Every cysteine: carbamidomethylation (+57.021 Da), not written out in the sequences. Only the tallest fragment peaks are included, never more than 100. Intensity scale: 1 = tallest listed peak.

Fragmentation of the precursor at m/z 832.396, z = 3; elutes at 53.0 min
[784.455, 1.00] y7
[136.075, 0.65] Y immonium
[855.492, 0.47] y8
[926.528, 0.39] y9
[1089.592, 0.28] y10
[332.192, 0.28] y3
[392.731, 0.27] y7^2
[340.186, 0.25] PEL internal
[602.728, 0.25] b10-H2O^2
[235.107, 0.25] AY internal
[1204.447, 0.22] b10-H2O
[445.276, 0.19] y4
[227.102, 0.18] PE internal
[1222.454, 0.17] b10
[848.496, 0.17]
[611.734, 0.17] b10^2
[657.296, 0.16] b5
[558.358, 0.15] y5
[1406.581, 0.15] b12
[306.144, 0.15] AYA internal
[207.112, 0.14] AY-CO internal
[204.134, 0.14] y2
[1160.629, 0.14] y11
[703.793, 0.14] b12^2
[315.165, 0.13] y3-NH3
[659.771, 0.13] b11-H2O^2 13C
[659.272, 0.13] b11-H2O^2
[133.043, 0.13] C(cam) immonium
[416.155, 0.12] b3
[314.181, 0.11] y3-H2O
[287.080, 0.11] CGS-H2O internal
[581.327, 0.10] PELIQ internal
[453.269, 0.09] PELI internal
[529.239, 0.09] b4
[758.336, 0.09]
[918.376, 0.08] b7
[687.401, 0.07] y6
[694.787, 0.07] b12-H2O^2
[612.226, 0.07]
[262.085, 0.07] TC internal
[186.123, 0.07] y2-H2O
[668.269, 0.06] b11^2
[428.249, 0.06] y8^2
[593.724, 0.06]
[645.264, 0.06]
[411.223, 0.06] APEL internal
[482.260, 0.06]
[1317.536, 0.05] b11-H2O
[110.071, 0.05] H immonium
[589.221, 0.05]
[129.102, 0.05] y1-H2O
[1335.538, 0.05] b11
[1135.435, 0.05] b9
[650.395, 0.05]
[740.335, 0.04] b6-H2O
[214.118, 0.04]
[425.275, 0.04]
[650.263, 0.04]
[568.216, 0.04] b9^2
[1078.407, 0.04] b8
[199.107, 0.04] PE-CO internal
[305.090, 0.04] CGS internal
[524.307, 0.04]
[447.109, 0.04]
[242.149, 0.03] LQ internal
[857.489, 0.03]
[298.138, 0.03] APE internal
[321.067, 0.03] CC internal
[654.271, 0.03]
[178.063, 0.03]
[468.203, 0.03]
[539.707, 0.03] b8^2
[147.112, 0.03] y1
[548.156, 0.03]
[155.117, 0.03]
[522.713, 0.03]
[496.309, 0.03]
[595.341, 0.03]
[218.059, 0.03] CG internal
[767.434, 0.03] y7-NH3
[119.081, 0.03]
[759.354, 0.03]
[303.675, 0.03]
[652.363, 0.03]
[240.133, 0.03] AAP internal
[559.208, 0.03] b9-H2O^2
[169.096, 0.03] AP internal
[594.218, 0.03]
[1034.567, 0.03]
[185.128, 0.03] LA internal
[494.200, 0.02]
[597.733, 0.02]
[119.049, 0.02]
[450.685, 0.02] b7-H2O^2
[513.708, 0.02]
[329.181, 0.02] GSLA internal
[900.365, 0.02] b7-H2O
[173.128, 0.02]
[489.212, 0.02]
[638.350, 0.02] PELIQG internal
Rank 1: DYHLQTCCGSLAYAAPELIQGK 99%
Mods: only the fixed ones
Elemental formula: C108H167N29O35S2
Share of listed intensity explained: 86%
Taxon: Homo sapiens

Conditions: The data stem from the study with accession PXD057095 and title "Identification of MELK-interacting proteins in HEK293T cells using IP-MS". The sample was obtained from Homo sapiens. The sample: strain: HEK293T; material: cell lysate; extract: anti-FLAG immunoprecipitate, 3×FLAG peptide eluate; time: 48 h after transfection. Proteolysis was carried out with trypsin. Mass spectrometer Q Exactive HF, fragmentation HCD.